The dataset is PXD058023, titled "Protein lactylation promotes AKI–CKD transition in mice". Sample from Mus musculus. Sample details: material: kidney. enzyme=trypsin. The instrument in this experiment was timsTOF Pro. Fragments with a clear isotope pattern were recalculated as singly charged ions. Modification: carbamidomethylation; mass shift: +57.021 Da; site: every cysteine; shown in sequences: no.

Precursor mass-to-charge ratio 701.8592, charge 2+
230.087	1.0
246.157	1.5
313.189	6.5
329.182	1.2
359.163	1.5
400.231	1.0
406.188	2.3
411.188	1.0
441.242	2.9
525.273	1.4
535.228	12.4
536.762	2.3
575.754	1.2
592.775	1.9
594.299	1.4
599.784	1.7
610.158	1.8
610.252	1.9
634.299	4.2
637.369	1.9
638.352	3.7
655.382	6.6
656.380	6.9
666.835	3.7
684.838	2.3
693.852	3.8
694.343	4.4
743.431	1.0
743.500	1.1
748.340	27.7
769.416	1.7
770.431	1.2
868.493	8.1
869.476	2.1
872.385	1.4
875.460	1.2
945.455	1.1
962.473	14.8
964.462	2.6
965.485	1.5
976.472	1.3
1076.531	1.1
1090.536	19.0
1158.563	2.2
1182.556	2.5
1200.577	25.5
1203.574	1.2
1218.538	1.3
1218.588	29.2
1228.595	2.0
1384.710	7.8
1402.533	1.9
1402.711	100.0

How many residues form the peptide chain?
11 amino acid residues.

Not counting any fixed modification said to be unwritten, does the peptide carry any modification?
Yes. To report: hydroxyisobutyrylation on K5.

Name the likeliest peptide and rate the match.
  ALQQK(+86.04)NVECAR: 0.90

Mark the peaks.
precursor+ 1402.71
y9+ 1218.59
y6+ 748.34
y9-H2O+ 1200.58
y8+ 1090.54
y7+ 962.47
y4+ 535.23
b7+ 868.49
b5+ 655.38
b3+ 313.19
y5+ 634.30
b5-NH3+ 638.35
b4+ 441.24
y8-H2O++ 536.76
y3+ 406.19
b10+ 1228.60
b5-H2O+ 637.37
b6+ 769.42
y2+ 246.16
internal-K(+86.04)N 329.18
y7-NH3+ 945.46

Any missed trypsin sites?
Zero.

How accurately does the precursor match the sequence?
The calculated value is m/z 701.8590, and the resulting error is +0.3 ppm.

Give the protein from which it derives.
Charged multivesicular body protein 1a (Chmp1a, Q921W0), residues 36 to 46.

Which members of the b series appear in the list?
b3, b4, b5, b6, b7 and b10.